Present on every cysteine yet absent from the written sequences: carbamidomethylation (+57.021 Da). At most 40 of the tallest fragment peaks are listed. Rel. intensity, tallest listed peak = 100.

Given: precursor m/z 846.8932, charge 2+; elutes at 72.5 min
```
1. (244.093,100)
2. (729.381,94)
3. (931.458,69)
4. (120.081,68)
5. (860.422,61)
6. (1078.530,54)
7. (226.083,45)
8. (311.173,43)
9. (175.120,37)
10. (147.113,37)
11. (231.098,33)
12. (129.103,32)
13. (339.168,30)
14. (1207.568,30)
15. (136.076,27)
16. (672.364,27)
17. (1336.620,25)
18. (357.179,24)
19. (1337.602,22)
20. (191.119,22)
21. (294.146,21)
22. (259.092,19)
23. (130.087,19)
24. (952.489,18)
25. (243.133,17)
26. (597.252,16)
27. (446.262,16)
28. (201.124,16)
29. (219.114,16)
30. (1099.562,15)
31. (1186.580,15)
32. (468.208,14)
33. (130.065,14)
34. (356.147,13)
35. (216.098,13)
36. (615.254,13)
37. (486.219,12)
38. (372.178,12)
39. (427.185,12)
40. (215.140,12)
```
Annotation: 147.113 [y1 +K], 446.262 [y4 +EAV], 672.364 [y6 +PE], 729.381 [y7 +G], 860.422 [y8 +M], 931.458 [y9 +A], 1078.530 [y10 +F], 1207.568 [y11 +E], 1336.620 [y12 +E], 244.093 [b2 +EN], 357.179 [b3 +I], 486.219 [b4 +E], 129.103 [y1-H2O], 130.087 [y1-NH3], 226.083 [b2-H2O], 339.168 [b3-H2O], 468.208 [b4-H2O], 597.252 [b5-H2O], 216.098 [a2], 191.119 [internal-FA-CO], 215.140 [internal-IE-CO], 219.114 [internal-FA], 231.098 [internal-EE-CO], 243.133 [internal-IE], 259.092 [internal-EE], 356.147 [internal-PEE], 372.178 [internal-IEE], 427.185 [internal-PEEA], 120.081 [immonium F]
Assignment: ENIEEFAMGPEEAVK
Confidence: very high
Matched intensity: 80%
Cleavages seen: 10 of 14
Protein's organism: Homo sapiens
Order not fixed by the main ion series: E1-N2, P10-E11, E12-V14

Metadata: Biological source: Homo sapiens. Urea denaturation and sonication, DTT reduction, iodoacetamide alkylation, LysC/trypsin overnight digestion, C18 StageTip cleanup; label-free LC-MS/MS on Orbitrap instruments. Sample conditions: time: 3 h; method: label-free. The digest was prepared with trypsin. Fragmentation: HCD.